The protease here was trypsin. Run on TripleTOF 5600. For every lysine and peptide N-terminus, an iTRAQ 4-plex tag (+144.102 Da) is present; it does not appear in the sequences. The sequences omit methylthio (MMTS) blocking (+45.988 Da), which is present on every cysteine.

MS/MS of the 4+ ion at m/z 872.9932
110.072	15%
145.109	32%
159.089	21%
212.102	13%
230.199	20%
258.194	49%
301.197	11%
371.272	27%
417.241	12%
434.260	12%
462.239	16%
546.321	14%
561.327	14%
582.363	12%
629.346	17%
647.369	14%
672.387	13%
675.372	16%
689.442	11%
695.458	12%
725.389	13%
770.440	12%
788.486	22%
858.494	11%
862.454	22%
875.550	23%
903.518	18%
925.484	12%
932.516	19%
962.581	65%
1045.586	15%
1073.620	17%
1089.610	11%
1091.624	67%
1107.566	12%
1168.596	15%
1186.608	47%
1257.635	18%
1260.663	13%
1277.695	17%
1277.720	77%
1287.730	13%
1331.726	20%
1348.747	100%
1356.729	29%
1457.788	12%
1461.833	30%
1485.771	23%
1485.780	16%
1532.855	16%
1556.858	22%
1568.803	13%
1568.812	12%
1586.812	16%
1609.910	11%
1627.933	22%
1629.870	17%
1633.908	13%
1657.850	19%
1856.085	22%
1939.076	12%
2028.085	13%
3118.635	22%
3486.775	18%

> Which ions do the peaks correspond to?
110.072 (imm(H)) | 145.109 (whole tag) | 159.089 (imm(W)) | 212.102 (internal PN) | 230.199 (a1) | 258.194 (b1) | 371.272 (b2) | 417.241 (y3) | 546.321 (y8^2) | 582.363 (b4) | 689.442 (y4) | 695.458 (b5) | 770.440 (b12-NH3^2) | 875.550 (y6) | 962.581 (y7) | 1073.620 (y8-H2O) | 1091.624 (y8) | 1260.663 (y9-NH3) | 1277.695 (y9) | 1331.726 (y10-NH3) | 1348.747 (y10) | 1461.833 (y11) | 1532.855 (y12) | 1556.858 (b12) | 1609.910 (b13-H2O) | 1627.933 (b13) | 1633.908 (y13) | 1939.076 (b16-H2O) | 2028.085 (b17) | 3118.635 (y26)

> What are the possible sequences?
LIPNLHVWRPADAVETAIAWESSVKLER
Conf.: 99%
Other candidates: none

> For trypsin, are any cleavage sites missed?
1 altogether: after K25.

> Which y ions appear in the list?
y3, y4, y6, y7, y8, y9, y10, y11, y12, y13 and y26.

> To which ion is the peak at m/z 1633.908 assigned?
The m/z 1633.908 peak is y13, meaning the last 13 residues (TAIAWESSVKLER), charge 1+.